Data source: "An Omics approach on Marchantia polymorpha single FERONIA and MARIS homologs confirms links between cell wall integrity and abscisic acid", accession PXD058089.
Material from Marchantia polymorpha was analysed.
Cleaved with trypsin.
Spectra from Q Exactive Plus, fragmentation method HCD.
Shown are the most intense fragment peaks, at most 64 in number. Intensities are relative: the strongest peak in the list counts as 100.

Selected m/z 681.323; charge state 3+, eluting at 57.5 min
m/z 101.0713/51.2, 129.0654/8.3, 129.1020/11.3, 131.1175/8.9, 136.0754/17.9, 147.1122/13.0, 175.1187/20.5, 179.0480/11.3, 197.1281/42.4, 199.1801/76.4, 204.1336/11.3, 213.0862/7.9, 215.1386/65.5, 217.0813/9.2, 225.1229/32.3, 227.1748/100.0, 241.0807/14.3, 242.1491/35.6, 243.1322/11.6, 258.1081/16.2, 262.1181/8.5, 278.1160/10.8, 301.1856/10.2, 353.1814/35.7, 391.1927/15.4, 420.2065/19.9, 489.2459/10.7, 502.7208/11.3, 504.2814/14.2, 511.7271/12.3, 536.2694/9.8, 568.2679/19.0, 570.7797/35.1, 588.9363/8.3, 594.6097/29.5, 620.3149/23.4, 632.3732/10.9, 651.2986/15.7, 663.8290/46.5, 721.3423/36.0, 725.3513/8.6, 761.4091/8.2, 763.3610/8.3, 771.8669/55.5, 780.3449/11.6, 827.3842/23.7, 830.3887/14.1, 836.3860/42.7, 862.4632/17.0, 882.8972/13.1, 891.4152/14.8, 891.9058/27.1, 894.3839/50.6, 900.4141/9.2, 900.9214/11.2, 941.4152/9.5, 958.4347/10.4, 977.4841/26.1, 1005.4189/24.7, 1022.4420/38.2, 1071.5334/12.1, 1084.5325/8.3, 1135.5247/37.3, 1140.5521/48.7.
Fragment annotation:
mz,ion
175.1187,y1
391.1927,y3
504.2814,y4
632.3732,y5
761.4091,y6
862.4632,y7
977.4841,y8
489.2459,y8++
1140.5521,y9
570.7797,y9++
620.3149,y10++
663.8290,y11++
721.3423,y12++
771.8669,y13++
836.3860,y14++
900.4141,y15++
243.1322,b2
763.3610,y13-NH3++
827.3842,y14-H2O++
891.4152,y15-H2O++
891.9058,y15-NH3++
225.1229,b2-H2O
353.1814,b3-H2O
215.1386,a2
217.0813,internal TD
242.1491,internal LQ
258.1081,internal QE
101.0713,Q immonium
136.0754,Y immonium
900.9214,y15++ M+1
Candidate sequences:
1. ELQETDSVYDTEKLSER - firm, 99%
PTMs: none
Chemical formula: C85H136N22O36
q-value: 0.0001
Protein's organism: Marchantia polymorpha
Neutral mass: 2040.947 Da